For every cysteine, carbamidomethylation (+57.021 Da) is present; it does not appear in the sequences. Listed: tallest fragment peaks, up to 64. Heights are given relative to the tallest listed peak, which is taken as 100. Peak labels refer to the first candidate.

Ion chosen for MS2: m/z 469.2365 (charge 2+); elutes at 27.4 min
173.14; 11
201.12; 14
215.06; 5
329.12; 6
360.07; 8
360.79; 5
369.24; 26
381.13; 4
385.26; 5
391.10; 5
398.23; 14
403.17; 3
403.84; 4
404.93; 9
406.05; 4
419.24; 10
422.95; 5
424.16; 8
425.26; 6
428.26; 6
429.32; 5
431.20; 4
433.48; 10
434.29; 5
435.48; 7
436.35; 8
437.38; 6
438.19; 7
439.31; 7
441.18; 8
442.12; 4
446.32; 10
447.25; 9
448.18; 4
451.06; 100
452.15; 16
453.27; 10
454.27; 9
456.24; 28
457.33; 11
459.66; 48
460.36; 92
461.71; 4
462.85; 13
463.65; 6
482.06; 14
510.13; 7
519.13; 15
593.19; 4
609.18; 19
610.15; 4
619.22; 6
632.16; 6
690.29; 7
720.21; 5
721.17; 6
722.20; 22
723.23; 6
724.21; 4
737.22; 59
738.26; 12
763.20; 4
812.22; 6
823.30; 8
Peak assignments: 381.13 y3 +M[Dioxidation]AK, 510.13 y4 +E, 609.18 y5 +V, 737.22 y6 +Q, 369.24 y6++, 201.12 b2 +SI, 329.12 b3 +Q, 428.26 b4 +V, 173.14 a2, 460.36 precursor-H2O++, 610.15 y5 isotope, 738.26 y6 isotope
Top candidate: SIQVEM[Dioxidation]AK
Confidence in the match: fairly high, 90%
Monoisotopic mass: 936.4586 Da | Error: -0.2 ppm | Matched intensity: 32% | Bond coverage: 4 of 7 | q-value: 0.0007 | Species: Escherichia coli | Measured neutral mass: 936.458 Da

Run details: The material is from Escherichia coli. Sample details: method: C18 nanoLC, Orbitrap Fusion Lumos, positive mode, DDA CID. The proteins were cleaved with trypsin. Fragmentation type: CID. Fragment masses are of low resolution, good to about 0.5 m/z.